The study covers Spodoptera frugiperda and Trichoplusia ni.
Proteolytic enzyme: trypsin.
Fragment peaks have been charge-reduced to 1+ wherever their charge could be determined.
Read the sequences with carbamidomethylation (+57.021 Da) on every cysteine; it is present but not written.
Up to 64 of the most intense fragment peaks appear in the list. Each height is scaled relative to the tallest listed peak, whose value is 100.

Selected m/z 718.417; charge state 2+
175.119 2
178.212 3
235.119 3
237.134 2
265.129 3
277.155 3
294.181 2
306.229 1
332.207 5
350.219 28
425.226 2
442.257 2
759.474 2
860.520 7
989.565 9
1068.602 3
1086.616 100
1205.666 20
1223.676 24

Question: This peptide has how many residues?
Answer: Number of residues: 13.

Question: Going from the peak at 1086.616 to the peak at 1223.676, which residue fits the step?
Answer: The match is histidine (H): gap 137.060, residue mass 137.059.

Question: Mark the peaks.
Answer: y1+ +R at 175.119, y7+ at 759.474, y8+ +T at 860.520, y9+ +E at 989.565, y10+ +P at 1086.616, y11+ +H at 1223.676, b3+ +IVH at 350.219, y10-H2O+ at 1068.602, y11-H2O+ at 1205.666, b3-H2O+ at 332.207, int HP at 235.119, int VH at 237.134

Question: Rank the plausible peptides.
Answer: IVHPETGSLLTLR
Probability correct: 99%

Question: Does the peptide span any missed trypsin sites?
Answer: No, none.

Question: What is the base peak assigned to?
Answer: m/z 1086.616 represents y10+, namely the last 10 residues (PETGSLLTLR), charge 1+.

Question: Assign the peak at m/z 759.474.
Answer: What appears at m/z 759.474 is y7+, namely the last 7 residues (GSLLTLR), charge 1+.